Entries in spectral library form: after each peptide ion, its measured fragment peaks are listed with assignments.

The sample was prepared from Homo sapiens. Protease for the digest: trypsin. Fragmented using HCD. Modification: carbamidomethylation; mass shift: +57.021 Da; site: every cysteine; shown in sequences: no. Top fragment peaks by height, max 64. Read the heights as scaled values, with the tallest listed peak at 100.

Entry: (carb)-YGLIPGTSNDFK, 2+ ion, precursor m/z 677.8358
101.071 1
104.054 1
110.072 2
120.081 16 immonium F
129.102 9 y1-H2O+
130.086 1 y1-NH3+
133.060 8
136.075 8 immonium Y
147.113 7 y1+
159.091 2
171.149 9
173.056 2
173.128 1
175.119 5
179.081 6 a1+
183.113 2
183.149 2
185.165 2
187.144 1
197.128 2
199.143 2
201.123 2
207.076 7 b1+
213.159 2
217.080 1
221.093 1
228.134 2
261.124 2
264.098 55 b2+
294.183 3 y2+
306.181 2
334.176 2
349.187 32 a3+
377.182 66 b3+
389.180 4
406.107 6
424.703 1
433.204 9 y8++
460.250 2
490.267 4 b4+
491.193 1
519.188 6
554.223 2
572.233 8 internal PGTSND
610.281 2 y5+
634.316 5
668.401 2
685.329 1
711.331 2 y6+
732.399 6
737.309 2
749.339 12
768.346 5 y7+
820.376 12
829.407 2
830.398 2
847.386 6 y8-H2O+
848.375 2 y8-NH3+
860.471 1
865.404 100 y8+
884.972 4
916.976 7
978.481 9 y9+
1148.564 2
Probability: 99%

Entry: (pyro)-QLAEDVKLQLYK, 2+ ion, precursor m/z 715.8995
101.072 9 immonium Q
102.056 17 immonium E
110.072 37
113.005 6
113.357 6
120.081 39
129.102 97 y1-H2O+
130.065 7
130.087 46 y1-NH3+
136.076 100 immonium Y
141.101 7
143.117 7
147.113 57 y1+
159.092 10
173.128 9
175.119 26
187.108 6
187.143 7
197.129 12 a2+
201.087 35 internal AE
201.123 13
202.083 12
215.138 9
230.116 7
242.151 7 internal LQ
245.076 11 internal ED
261.121 7
268.166 7 a3+
292.165 9 y2-H2O+
295.207 7
296.160 26 b3+
308.486 6
310.175 46 y2+
316.113 38 internal AED
423.263 8 y3+
483.332 8 internal KLQL
514.372 7
518.812 10
522.216 8 b5-H2O+
540.229 32 b5+
551.317 13 y4+
558.256 7
568.322 8 y9++
584.088 7
603.849 9 y10++
660.368 8
664.402 24 y5+
675.895 52
676.399 58
698.489 9
757.410 25
792.498 25 y6+
835.544 10
862.468 10 b8-H2O+
880.485 9 b8+
891.561 12 y7+
892.581 8
1006.581 22 y8+
1008.538 28 b9+
1036.624 24
1206.643 7
Probability: 99%

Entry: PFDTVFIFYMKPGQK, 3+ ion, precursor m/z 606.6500
110.072 8
113.876 3
120.074 5
120.082 100 immonium F
129.103 41 y1-H2O+
130.087 5 y1-NH3+
131.082 4
134.994 4
136.076 42 immonium Y
147.114 13 y1+
159.091 6
171.150 6
173.130 10 internal TV-CO
175.120 10
179.708 4
199.182 7
201.124 6 internal TV
204.136 6
217.135 63 a2+
221.086 42
223.156 26
225.044 28
239.096 36
245.130 26 b2+
249.160 7
251.152 55
261.126 6
261.157 7
277.567 7
283.145 10
295.105 31
299.063 9
313.025 8
360.157 32 b3+
369.126 7
429.249 57 y4+
472.480 6
517.244 7
557.347 12 y5+
560.276 8 b5+
675.353 7
688.385 28 y6+
707.346 27 b6+
737.417 9
783.439 11
820.429 7 b7+
851.450 50 y7+
915.342 8
986.577 8
997.543 9
998.525 34 y8+
Probability: 99%

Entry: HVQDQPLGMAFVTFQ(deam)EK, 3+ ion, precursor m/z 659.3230
120.081 9 immonium F
147.113 4 y1+
164.921 7
173.128 7
180.861 5
183.148 8
229.148 6
247.144 7
249.897 9
250.988 11
262.053 6
272.969 15
273.029 7
284.007 12
290.137 6
294.951 27
304.642 12 b5++
307.013 6
315.040 91
320.020 86
324.975 41
342.001 35
353.170 14 b6++
409.713 8 b7++
438.224 63 b8++
471.985 32
495.937 33
496.988 70
503.740 9 b9++
504.240 10 b9++ isotope
507.972 9
508.996 9
512.006 12
523.990 8
529.008 10
539.003 50
539.259 11 b10++
539.758 13 b10++ isotope
542.002 51
547.936 11
551.287 8
552.276 10 y4+
583.030 33
608.277 100 b5+
652.325 13
653.318 31 y5+
751.401 9
752.382 48 y6+
767.523 8
818.422 11 b7+
819.409 13
875.434 72 b8+
898.465 35
899.457 79 y7+
949.394 9
970.480 47 y8+
971.501 15
1006.476 12 b9+
1077.511 10 b10+
1078.506 14
1101.570 10
1120.635 11
1158.558 40 y10+
1159.547 30
Probability: 99%